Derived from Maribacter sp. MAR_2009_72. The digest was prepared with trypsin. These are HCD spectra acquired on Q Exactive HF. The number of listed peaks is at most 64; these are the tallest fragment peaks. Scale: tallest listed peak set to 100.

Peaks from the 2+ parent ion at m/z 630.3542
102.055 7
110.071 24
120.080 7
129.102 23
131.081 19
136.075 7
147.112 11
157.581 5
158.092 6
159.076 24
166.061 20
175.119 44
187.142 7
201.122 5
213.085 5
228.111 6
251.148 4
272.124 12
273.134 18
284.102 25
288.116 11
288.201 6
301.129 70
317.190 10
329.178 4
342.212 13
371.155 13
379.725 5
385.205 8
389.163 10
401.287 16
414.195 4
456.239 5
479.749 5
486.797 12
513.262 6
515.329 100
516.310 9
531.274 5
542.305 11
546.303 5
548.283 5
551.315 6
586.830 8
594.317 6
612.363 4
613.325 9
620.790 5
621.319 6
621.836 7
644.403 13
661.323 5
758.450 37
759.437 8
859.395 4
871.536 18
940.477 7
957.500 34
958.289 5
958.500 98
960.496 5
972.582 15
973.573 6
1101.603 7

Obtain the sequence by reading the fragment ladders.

At charge 2+, a precursor m/z of 630.3542 gives a neutral mass of 1258.694 Da.

Here is the y series, read from the C-terminus and starting from water plus a proton (19.018):
y1 175.119: +156.101 = R
y2 288.201: +113.082 = L/I
y3 401.287: +113.086 = L/I
y4 516.310: +115.023 = D
y5 644.403: +128.093 = K
y6 758.450: +114.047 = N
y7 871.536: +113.086 = L/I
y8 972.582: +101.046 = T
Mass difference, last y ion to MH+: 287.12 = a gap (could be T + W, in either order)

The b ladder begins at 1.007 (a proton) and is read from the N-terminus:
b2 159.076: +158.069 = a gap (could be A + S, or G + T, in either order)
b3 288.116: +129.040 = E
b4 389.163: +101.047 = T

These singly charged ions give only part of the sequence: [gap 158.069]ETLNKDLLR. L = Leu or Ile.

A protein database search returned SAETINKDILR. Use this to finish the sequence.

158.069 Da is SA, whose residues add up to 158.069.
Whole peptide: calculated 1258.688 Da, measured 1258.694.

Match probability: 0.99
Assignments: {"102.06": "Imm-E", "131.08": "a(2)", "158.09": "y(1)-NH3", "159.08": "b(2)", "175.12": "y(1)", "288.12": "b(3)", "288.20": "y(2)", "329.18": "internal-TIN", "371.16": "b(4)-H2O", "379.73": "y(6)++", "389.16": "b(4)", "401.29": "y(3)", "486.80": "y(8)++", "516.31": "y(4)", "542.31": "y(9)-H2O++", "551.32": "y(9)++", "586.83": "y(10)++", "621.84": "precursor-NH3++", "644.40": "y(5)", "758.45": "y(6)", "871.54": "y(7)", "972.58": "y(8)"}